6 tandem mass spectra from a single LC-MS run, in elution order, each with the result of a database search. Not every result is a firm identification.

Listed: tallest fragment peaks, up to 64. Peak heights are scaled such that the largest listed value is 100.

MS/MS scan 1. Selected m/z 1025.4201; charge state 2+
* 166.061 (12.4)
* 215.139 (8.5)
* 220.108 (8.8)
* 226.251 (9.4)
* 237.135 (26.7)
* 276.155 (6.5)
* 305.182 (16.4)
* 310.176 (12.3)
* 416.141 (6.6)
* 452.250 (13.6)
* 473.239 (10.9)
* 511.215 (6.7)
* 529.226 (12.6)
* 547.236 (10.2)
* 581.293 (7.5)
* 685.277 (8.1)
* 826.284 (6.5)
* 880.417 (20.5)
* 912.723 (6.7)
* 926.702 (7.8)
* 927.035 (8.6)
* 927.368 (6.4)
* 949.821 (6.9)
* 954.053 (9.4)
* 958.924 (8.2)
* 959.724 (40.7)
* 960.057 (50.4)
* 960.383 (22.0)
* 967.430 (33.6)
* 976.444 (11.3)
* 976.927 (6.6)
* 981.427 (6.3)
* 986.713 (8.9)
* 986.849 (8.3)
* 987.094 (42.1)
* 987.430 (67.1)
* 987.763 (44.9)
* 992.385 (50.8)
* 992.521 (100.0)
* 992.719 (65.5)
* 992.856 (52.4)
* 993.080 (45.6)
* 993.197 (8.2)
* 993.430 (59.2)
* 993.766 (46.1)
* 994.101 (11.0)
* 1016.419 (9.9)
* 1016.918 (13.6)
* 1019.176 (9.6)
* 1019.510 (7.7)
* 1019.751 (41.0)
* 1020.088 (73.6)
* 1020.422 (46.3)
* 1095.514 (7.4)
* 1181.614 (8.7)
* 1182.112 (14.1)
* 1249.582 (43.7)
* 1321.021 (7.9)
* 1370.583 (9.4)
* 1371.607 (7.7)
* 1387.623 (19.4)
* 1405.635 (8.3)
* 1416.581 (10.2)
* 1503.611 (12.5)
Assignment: GSDSSLSS[Phospho]PGSQGNQEFGTK (prob. 80%) / GSDSSLS[Phospho]SPGSQGNQEFGTK (prob. 10%)
Too few site-determining ions to place the modification firmly.
Measured neutral mass: 2048.826 Da
Matched peaks, taking the likeliest candidate:
305.182,y3+
416.141,b5-H2O+
452.250,y4+
529.226,b6-H2O+
547.236,b6+
581.293,y5+
880.417,y8+
976.444,p-H3PO4++
1016.419,p-H2O++
1016.918,p-NH3++
1095.514,y10+
1249.582,y12+
1405.635,y14-H3PO4+
1416.581,y13+
1503.611,y14+

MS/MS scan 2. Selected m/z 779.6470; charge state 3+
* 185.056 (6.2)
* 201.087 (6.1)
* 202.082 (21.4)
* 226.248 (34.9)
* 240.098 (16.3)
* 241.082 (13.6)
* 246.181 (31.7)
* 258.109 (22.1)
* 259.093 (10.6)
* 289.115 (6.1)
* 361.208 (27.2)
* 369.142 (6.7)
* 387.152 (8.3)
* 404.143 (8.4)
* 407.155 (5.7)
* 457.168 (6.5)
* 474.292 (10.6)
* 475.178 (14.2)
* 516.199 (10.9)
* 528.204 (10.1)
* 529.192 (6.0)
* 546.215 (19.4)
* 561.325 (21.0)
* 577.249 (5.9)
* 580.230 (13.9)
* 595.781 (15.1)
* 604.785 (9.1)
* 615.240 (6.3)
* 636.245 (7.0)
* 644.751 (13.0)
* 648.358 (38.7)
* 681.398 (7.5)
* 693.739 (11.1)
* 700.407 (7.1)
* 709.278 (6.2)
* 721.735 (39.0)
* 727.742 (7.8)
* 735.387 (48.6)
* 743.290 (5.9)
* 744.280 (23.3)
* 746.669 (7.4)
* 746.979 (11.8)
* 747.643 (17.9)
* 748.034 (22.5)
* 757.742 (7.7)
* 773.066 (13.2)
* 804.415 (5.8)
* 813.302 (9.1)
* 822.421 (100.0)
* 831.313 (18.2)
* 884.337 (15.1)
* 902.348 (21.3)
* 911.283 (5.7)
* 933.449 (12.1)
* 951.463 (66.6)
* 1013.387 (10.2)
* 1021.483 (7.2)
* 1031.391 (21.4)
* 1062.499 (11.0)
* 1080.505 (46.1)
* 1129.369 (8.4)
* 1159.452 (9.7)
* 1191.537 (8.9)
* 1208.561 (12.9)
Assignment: SNSDAAS[Phospho]ESAEQEESSSSIDVK (prob. 60%) / SNSDAASES[Phospho]AEQEESSSSIDVK (prob. 40%)
Too few site-determining ions to place the modification firmly.
Measured neutral mass: 2335.919 Da
Matched peaks, taking the likeliest candidate:
185.056,b2-NH3+
201.087,internal-AE
202.082,b2+
240.098,internal-EQ-H2O
241.082,internal-EE-H2O
246.181,y2+
258.109,internal-EQ
259.093,internal-EE
289.115,b3+
361.208,y3+
369.142,internal-EQE-H2O
387.152,internal-EQE
404.143,b4+
457.168,b5-H2O+
474.292,y4+
475.178,b5+
528.204,b6-H2O+
529.192,b6-NH3+
546.215,b6+
561.325,y5+
595.781,y11-H2O++
604.785,y11++
615.240,b7-H3PO4+
648.358,y6+
735.387,y7+
744.280,b8-H3PO4+
804.415,y8-H2O+
822.421,y8+
831.313,b9-H3PO4+
902.348,b10-H3PO4+
911.283,b9-H2O+
933.449,y9-H2O+
951.463,y9+
1031.391,b11-H3PO4+
1062.499,y10-H2O+
1080.505,y10+
1129.369,b11+
1159.452,b12-H3PO4+
1191.537,y11-NH3+
1208.561,y11+

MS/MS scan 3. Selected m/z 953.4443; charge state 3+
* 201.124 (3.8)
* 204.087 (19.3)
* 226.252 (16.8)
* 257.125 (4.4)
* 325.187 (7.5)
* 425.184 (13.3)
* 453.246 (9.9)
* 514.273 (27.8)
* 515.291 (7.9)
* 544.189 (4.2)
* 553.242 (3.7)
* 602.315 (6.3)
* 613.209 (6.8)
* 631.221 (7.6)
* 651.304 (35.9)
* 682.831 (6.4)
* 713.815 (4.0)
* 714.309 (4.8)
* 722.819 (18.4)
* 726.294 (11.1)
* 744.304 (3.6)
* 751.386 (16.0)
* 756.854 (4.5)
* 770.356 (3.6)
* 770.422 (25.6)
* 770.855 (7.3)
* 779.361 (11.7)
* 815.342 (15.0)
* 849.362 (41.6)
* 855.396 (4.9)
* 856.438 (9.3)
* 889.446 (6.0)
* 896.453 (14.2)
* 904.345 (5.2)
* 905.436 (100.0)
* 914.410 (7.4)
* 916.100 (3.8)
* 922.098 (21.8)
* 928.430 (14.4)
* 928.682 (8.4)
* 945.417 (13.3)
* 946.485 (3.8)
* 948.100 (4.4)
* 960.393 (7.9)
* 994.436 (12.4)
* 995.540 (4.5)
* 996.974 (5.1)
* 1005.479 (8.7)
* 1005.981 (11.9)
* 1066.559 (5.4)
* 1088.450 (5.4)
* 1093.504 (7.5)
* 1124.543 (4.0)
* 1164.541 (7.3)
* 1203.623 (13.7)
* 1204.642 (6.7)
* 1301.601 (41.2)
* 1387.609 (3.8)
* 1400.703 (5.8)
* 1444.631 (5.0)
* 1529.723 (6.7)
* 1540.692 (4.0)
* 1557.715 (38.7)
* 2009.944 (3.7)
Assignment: GRVTTPSEEDSNNGLPVQQPGT[Phospho]PNQR (prob. 90%)
Mods: phosphorylation on T22
Precursor mass error: +4.2 ppm
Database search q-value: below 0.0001
Measured neutral mass: 2857.311 Da
Matched peaks:
201.124,internal-VT
257.125,internal-QQ
325.187,internal-PVQ
425.184,y7++
453.246,internal-PVQQ
514.273,y4+
515.291,b5+
553.242,y9++
602.315,y11-H3PO4++
651.304,y11++
713.815,b14-H2O++
714.309,b14-NH3++
722.819,b14++
751.386,y7-H3PO4+
770.356,b15-H2O++
770.855,b15-NH3++
779.361,b15++
849.362,y7+
960.393,y8-NH3+
996.974,b19-NH3++
1005.479,b19++
1005.981,b19++ 13C
1088.450,y9-NH3+
1203.623,y11-H3PO4+
1301.601,y11+
1387.609,b13+
1444.631,b14+
1529.723,a15+
1540.692,b15-NH3+
1557.715,b15+
2009.944,b19+

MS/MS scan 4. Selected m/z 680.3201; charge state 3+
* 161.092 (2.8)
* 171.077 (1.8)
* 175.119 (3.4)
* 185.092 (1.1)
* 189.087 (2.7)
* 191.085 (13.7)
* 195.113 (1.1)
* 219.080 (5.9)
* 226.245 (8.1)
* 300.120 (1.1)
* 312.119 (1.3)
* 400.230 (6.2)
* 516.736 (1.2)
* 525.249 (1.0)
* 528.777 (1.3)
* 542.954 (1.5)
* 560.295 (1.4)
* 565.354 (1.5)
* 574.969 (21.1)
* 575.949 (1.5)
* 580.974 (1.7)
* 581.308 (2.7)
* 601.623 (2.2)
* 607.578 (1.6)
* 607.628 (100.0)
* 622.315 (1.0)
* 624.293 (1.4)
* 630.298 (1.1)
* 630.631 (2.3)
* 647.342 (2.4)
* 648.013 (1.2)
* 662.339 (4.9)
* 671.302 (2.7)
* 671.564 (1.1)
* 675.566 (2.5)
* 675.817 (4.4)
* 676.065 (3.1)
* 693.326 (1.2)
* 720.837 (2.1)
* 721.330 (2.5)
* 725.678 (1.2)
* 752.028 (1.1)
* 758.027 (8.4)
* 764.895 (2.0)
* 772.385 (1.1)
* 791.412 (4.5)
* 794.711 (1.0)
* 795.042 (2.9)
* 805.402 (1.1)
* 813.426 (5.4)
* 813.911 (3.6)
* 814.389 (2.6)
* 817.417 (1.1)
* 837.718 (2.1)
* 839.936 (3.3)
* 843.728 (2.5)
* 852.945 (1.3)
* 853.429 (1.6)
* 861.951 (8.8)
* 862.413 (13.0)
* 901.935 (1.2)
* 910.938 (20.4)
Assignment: SMPPSVVYEQRPTS[Phospho]PQR (prob. 90%) / SMPPSVVYEQRPT[Phospho]SPQR (prob. 10%)
Too few site-determining ions to place the modification firmly.
Mods: phosphorylation on S14
Precursor mass error: +2.0 ppm
Measured neutral mass: 2037.938 Da
Matched peaks, taking the likeliest candidate:
175.119,y1+
191.085,a2+
219.080,b2+
400.230,y3+
516.736,y8-NH3++
525.249,y8++
607.628,y15+++
622.315,y10-H3PO4++
671.302,y10++
720.837,y11++
764.895,y13-H3PO4++
813.426,y14-H3PO4++
861.951,y15-H3PO4++
862.413,y14++
901.935,y15-H2O++
910.938,y15++

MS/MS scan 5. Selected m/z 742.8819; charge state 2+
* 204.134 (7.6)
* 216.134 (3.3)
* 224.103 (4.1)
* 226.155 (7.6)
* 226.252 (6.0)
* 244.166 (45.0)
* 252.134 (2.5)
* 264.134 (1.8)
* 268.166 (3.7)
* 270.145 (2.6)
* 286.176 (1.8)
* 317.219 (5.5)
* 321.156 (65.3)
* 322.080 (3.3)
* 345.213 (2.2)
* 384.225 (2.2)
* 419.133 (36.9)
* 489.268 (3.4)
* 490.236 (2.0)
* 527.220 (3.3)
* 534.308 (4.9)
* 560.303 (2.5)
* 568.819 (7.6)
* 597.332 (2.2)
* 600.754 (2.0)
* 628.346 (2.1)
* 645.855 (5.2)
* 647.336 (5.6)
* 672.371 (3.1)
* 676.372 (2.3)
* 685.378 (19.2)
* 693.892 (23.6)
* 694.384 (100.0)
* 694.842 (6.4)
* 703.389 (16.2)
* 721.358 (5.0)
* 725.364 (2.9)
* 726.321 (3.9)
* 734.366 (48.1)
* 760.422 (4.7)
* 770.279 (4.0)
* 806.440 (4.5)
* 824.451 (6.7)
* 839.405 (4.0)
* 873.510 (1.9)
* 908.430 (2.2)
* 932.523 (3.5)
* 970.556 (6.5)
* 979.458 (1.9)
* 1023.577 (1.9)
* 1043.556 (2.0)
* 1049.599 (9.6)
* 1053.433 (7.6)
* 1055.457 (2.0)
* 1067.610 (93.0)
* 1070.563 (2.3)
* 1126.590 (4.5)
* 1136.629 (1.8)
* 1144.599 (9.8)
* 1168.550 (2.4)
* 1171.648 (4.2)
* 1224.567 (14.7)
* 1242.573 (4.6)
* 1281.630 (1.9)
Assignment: SKGS[Phospho]LGSLNMIIGK (prob. 65%) / S[Phospho]KGSLGSLNMIIGK (prob. 20%) / SKGSLGS[Phospho]LNMIIGK (prob. 5%)
Too few site-determining ions to place the modification firmly.
Measured neutral mass: 1483.749 Da
Matched peaks, taking the likeliest candidate:
204.134,y2+
216.134,b2+
317.219,y3+
693.892,p-H3PO4++
734.366,p-NH3++
932.523,y9+
1055.457,b10+
1070.563,b11-H3PO4+
1168.550,b11+
1171.648,y12-H3PO4+
1281.630,b12+

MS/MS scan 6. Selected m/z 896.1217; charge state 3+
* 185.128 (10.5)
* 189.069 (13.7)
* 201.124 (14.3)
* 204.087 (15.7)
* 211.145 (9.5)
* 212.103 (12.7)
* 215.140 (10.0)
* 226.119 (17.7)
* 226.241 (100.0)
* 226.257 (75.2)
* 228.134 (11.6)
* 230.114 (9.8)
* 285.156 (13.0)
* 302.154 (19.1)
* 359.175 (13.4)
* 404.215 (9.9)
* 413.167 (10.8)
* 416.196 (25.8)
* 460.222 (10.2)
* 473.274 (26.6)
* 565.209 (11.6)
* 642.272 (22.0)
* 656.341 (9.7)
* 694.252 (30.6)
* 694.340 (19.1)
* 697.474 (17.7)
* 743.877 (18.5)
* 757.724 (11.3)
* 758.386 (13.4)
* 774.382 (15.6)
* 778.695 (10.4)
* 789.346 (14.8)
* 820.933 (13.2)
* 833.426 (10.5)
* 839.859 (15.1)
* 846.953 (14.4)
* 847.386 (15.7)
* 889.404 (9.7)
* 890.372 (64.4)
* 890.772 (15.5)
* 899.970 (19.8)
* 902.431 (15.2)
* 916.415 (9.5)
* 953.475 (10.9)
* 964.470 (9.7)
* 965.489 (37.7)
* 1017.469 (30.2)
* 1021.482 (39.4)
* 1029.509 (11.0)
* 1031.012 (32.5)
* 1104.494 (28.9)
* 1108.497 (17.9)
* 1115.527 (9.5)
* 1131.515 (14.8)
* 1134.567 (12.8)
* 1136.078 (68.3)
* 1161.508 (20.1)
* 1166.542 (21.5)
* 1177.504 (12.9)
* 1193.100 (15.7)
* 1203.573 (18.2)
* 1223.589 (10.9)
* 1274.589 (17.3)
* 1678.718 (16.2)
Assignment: MGINPIMMSAGELESGNAGEPAKLIR (prob. 90%)
Mods: none
Precursor mass error: +5.4 ppm
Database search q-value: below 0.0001
Measured neutral mass: 2685.343 Da
Matched peaks:
189.069,b2+
285.156,internal-GIN
302.154,b3+
416.196,b4+
697.474,y6+
820.933,y16++
833.426,y24+++
899.970,y18++
965.489,y19++
1031.012,y20++
1136.078,y22++
1193.100,y23++
Probable co-eluting peptide: NMITGAAQMDGAILVVSGADGPM[Oxidation]PQTK (3+, m/z 897.11): b3+ 359.175, b4+ 460.222, y4+ 473.274, y7+ 774.382, y8+ 889.404, y10+ 1017.469, y11+ 1104.494, b12+ 1161.508, y12+ 1203.573, b13+ 1274.589

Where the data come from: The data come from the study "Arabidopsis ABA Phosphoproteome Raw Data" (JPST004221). The sample under study is from Arabidopsis thaliana. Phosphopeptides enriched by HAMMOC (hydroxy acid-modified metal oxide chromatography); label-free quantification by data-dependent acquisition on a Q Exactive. Sample details: strain: Col-0; genotype: wild type; material: shoot; treatment: abscisic acid (ABA); dose: 50 µM; time: 90 min; extract: phosphopeptide enrichment (HAMMOC). The enzyme used for digestion was trypsin. Data were collected with HCD fragmentation on Q Exactive.